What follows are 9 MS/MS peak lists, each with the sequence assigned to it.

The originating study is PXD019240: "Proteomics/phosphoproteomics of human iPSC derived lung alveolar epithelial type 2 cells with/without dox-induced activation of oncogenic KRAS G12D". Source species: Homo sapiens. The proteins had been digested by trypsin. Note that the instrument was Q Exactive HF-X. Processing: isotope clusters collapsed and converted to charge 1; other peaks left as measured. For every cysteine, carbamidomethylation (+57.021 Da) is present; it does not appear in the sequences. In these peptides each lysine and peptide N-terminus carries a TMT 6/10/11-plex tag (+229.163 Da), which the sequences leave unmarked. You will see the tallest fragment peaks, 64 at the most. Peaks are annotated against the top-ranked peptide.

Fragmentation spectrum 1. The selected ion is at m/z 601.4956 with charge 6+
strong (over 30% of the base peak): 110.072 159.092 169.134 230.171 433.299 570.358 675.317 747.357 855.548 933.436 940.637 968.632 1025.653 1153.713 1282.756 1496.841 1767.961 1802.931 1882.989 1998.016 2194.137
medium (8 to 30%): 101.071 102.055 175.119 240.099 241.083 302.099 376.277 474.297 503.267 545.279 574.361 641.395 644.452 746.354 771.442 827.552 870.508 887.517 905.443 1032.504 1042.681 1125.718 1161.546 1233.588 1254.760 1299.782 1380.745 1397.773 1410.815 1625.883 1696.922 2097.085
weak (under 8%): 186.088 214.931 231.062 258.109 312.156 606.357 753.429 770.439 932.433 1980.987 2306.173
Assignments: 855.548 b4; 1153.713 b7; 1998.016 y15; 1025.653 b6; 1767.961 y13; 940.637 a5; 968.632 b5; 1282.756 b8; 1882.989 y14; 230.171 intact tag; 1496.841 y10; 2194.137 y17; 1125.718 a7; 887.517 y5; 1410.815 b9; 2097.085 y16; 1380.745 y9-NH3; 1397.773 y9; 644.452 b2; 1696.922 y12; 175.119 y1; 102.055 imm. E; 101.071 imm. Q; 1254.760 a8; 827.552 a4; 1625.883 y11; 240.099 int. QE-H2O; 302.099 int. DDA; 258.109 int. QE; 186.088 int. GQ; 231.062 int. DD; 1980.987 y15-NH3; 312.156 int. PVD
Possible identities: {"GKPNIGQEQPVDDAAEVPQREPEKER": "almost certain, 99%"}

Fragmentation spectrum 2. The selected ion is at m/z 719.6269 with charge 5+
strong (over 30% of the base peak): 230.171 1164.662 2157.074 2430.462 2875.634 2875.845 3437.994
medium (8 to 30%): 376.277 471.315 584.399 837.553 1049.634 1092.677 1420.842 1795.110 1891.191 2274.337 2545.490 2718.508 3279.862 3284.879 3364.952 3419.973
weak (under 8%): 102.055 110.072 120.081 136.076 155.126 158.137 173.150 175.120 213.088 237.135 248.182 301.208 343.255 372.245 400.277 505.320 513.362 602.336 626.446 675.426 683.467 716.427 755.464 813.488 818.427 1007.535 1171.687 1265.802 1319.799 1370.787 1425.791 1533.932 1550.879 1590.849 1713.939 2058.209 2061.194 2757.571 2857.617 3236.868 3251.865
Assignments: 1164.662 b8; 230.171 intact tag; 2430.462 y16; 1049.634 b7; 471.315 b2; 376.277 y1; 837.553 b5; 1420.842 y9; 584.399 b3; 2545.490 y17; 1891.191 y11; 1533.932 y10; 2061.194 b14; 2757.571 y19; 675.426 y4; 343.255 b1; 102.055 imm. E; 1319.799 y8; 1370.787 y19-NH3 2+; 505.320 y2; 1590.849 b12; 3251.865 y23
Possible identities: {"IQIPRPDDPSNQIKITGTKEGIEK": "almost certain, 99%"}

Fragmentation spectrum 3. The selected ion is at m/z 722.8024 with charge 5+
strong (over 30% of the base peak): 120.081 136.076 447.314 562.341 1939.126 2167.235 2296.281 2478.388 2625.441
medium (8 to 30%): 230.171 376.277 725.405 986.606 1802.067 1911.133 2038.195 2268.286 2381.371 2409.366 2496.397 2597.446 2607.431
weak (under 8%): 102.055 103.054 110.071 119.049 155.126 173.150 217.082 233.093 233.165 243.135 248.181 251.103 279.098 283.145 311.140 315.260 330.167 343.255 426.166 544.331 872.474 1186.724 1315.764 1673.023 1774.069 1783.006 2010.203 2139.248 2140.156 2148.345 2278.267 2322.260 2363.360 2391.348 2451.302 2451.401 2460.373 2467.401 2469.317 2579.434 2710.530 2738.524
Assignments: 2296.281 b14; 1939.126 b11; 120.081 imm. F; 447.314 y2; 2625.441 b17; 2478.388 b16-H2O; 2167.235 b13; 562.341 y3; 136.076 imm. Y; 2409.366 b15; 2607.431 b17-H2O; 725.405 y4; 376.277 y1; 2038.195 b12; 2496.397 b16; 1802.067 b10; 2268.286 a14; 230.171 intact tag; 1911.133 a11; 986.606 b5; 2381.371 a15; 2597.446 a17; 872.474 y5; 283.145 int. FY-CO; 2139.248 a13; 2738.524 b18; 2010.203 a12; 279.098 int. YD; 110.071 imm. H; 2278.267 b14-H2O; 1673.023 b9; 102.055 imm. E; 251.103 int. YD-CO; 1315.764 b8; 343.255 b1; 217.082 int. SE; 1774.069 a10; 544.331 y3-H2O; 330.167 int. SIE; 1186.724 b7; 2710.530 a18; 311.140 int. FY; 426.166 int. FYD; 315.260 a1; 243.135 int. IE; 2391.348 b15-H2O
Possible identities: {"INGKDSIEKEHVEEISELFYDAK": "almost certain, 99%"}

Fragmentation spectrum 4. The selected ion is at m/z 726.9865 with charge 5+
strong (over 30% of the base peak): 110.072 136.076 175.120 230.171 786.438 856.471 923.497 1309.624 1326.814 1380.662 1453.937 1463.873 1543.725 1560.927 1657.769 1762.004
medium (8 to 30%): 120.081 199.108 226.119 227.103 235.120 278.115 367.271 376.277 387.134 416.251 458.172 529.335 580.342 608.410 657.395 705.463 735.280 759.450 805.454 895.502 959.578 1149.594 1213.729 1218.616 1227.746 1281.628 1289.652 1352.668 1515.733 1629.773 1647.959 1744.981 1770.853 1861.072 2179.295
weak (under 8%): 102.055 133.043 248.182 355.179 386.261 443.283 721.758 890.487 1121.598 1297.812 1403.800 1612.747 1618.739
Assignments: 1657.769 b11; 1380.662 b9; 923.497 b5; 230.171 intact tag; 110.072 imm. H; 175.120 y1; 1560.927 y11; 856.471 y7; 786.438 b4; 1309.624 b8; 1543.725 b10; 136.076 imm. Y; 1762.004 y13; 1463.873 y10; 1326.814 y9; 1213.729 y8; 1149.594 b7; 895.502 a5; 1770.853 b12; 657.395 b3; 235.120 int. HP; 1515.733 a10; 1647.959 y12; 1861.072 y14; 529.335 b2; 387.134 int. PEC; 416.251 b1; 1281.628 a8; 227.103 int. PE; 705.463 int. PHLK; 199.108 int. PE-CO; 1629.773 a11; 1744.981 y13-NH3; 735.280 int. PECAYN; 1352.668 a9; 458.172 int. PECA; 278.115 int. YN; 608.410 int. HLK; 102.055 imm. E; 1121.598 a7; 133.043 imm. C(cam); 355.179 int. PAW
Possible identities: {"WIQEHPECAYNLVNSPHLKPAWVLDR": "almost certain, 99%"}

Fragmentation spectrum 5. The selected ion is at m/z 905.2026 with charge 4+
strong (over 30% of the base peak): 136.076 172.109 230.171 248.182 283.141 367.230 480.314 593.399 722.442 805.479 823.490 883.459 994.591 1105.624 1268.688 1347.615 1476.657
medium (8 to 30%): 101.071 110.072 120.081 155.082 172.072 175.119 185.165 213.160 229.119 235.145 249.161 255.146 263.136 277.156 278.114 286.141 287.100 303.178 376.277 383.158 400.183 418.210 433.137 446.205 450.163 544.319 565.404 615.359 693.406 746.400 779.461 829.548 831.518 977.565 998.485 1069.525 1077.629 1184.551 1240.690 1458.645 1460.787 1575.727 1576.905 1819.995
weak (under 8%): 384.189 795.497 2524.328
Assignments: 136.076 imm. Y; 823.490 b5; 283.141 int. PGQ; 722.442 b4; 1105.624 b8; 883.459 y7; 230.171 intact tag; 805.479 b5-H2O; 480.314 b2; 367.230 b1; 1268.688 b9; 1476.657 y12; 593.399 b3; 1347.615 y11; 175.119 y1; 287.100 int. NGD; 1069.525 y9; 615.359 y5; 1184.551 y10; 977.565 b7; 400.183 int. NGDL; 746.400 y6; 1575.727 y13; 101.071 imm. Q; 110.072 imm. H; 277.156 int. YL; 172.072 int. NG; 1077.629 a8; 249.161 int. YL-CO; 185.165 int. LV-CO; 155.082 int. PG; 446.205 int. PGQY; 544.319 y4; 450.163 int. YNGD; 998.485 y8; 278.114 int. YN; 286.141 int. GDL; 1240.690 a9; 263.136 int. VY; 1458.645 y12-H2O; 229.119 int. DL; 235.145 int. VY-CO; 213.160 int. LV; 303.178 y2; 565.404 a3; 384.189 int. TPGQ; 795.497 a5
Possible identities: {"HLLETPGQYLVYNGDLVEYDADHMAQLQR": "almost certain, 99%"}

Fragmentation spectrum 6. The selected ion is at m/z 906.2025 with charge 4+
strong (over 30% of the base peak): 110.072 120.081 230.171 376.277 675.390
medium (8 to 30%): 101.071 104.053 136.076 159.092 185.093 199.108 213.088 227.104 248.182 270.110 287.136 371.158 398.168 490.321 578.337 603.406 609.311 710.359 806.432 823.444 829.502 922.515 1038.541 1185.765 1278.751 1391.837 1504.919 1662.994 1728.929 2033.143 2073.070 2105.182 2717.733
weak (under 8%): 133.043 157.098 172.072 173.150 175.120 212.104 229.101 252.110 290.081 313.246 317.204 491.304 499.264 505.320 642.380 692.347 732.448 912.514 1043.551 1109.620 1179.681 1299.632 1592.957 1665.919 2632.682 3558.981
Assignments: 230.171 intact tag; 376.277 y1; 110.072 imm. H; 120.081 imm. F; 829.502 y5; 490.321 y2; 710.359 b4; 603.406 y3; 823.444 b5; 159.092 imm. W; 136.076 imm. Y; 1728.929 y12; 609.311 b3; 922.515 b6; 317.204 b1; 1299.632 b9; 732.448 y4; 499.264 int. DIRN; 692.347 b4-H2O
Possible identities: {"SYETLVDFDNHLDDIRNDWTNPEINK": "highly likely, 90%"}

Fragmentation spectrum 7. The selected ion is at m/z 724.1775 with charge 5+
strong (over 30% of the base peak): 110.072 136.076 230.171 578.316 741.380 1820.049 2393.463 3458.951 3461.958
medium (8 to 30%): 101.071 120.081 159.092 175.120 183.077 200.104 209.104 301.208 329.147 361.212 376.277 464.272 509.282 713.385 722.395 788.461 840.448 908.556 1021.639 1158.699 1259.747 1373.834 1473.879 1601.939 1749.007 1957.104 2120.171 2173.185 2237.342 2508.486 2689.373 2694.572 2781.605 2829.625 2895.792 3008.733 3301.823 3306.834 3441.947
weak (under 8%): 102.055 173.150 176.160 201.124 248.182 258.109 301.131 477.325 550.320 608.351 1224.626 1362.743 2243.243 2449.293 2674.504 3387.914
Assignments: 578.316 b3; 136.076 imm. Y; 741.380 b4; 230.171 intact tag; 110.072 imm. H; 1820.049 y13; 1749.007 y12; 713.385 a4; 120.081 imm. F; 1957.104 y14; 1259.747 y8; 200.104 int. AQ; 464.272 b2; 1158.699 y7; 840.448 b5; 175.120 y1; 1473.879 y10; 1021.639 y6; 1601.939 y11; 301.208 b1; 908.556 y5; 2689.373 y20-NH3; 2120.171 y15; 329.147 int. AQE; 101.071 imm. Q; 209.104 int. HA; 550.320 a3; 301.131 int. YH; 258.109 int. QE; 102.055 imm. E; 2449.293 y18
Possible identities: {"AYNYVAQEVDDYHAFQTLTHIYNKVR": "almost certain, 99%"}

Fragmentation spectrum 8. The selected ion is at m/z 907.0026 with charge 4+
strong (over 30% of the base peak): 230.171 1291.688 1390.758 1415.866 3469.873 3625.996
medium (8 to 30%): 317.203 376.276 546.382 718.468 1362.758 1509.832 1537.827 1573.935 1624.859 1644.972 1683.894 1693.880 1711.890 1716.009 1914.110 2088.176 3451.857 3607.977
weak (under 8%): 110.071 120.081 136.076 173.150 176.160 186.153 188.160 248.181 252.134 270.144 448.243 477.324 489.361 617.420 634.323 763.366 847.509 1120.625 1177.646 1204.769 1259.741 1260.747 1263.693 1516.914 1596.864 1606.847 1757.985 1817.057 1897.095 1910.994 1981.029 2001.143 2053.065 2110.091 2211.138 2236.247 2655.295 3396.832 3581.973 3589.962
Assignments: 230.171 intact tag; 1415.866 y9; 1291.688 b7; 1390.758 b8; 1537.827 b9; 1914.110 y15; 1362.758 a8; 1624.859 b10; 376.276 y1; 1711.890 b11; 1573.935 y11; 1693.880 b11-H2O; 546.382 y3; 1644.972 y12; 317.203 b1; 1683.894 a11; 718.468 y5; 1716.009 y13; 1509.832 a9; 2088.176 y17; 448.243 b2; 1120.625 b5; 1606.847 b10-H2O; 1263.693 a7; 617.420 y4; 2001.143 y16; 847.509 y6; 763.366 b4; 1204.769 y7; 1516.914 y10; 1177.646 b6; 1817.057 y14; 252.134 int. PTA-H2O; 1596.864 a10; 120.081 imm. F; 634.323 b3; 1981.029 b14; 270.144 int. PTA; 489.361 y2; 1897.095 y15-NH3
Possible identities: {"SMWEKGNVFSSPTAAGTPNKETAGLK": "almost certain, 99%"}

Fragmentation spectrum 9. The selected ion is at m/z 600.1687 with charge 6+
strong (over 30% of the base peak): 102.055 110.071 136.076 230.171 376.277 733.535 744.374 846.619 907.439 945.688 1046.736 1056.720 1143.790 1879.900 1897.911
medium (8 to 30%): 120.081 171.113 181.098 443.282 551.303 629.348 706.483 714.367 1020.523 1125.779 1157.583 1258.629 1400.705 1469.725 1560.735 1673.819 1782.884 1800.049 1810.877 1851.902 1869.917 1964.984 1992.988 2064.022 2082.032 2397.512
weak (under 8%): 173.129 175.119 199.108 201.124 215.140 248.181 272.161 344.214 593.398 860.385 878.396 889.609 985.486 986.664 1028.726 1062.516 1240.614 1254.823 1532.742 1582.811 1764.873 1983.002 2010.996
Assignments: 110.071 imm. H; 1143.790 y6; 846.619 y3; 945.688 y4; 1046.736 y5; 230.171 intact tag; 1879.900 b15-H2O; 136.076 imm. Y; 744.374 b5; 1897.911 b15; 733.535 y2; 102.055 imm. E; 376.277 y1; 907.439 b6; 1020.523 b7; 1810.877 b14; 1560.735 b12; 1125.779 y6-H2O; 2082.032 b17; 1782.884 a14; 1157.583 b8; 1400.705 b11; 1992.988 b16-H2O; 1673.819 b13; 1258.629 b9; 629.348 b4; 1869.917 a15; 171.113 int. VA; 443.282 b2; 2064.022 b17-H2O; 181.098 int. PT-H2O; 1028.726 y5-H2O; 272.161 int. SLA; 1532.742 a12; 2010.996 b16; 1240.614 b9-H2O; 199.108 int. PT; 173.129 int. SL-CO; 201.124 int. SL; 1254.823 y7-H2O; 344.214 b1; 1983.002 a16
Possible identities: {"NVADDYIHTAACLHSLALEEPTVIKK": "almost certain, 99%"}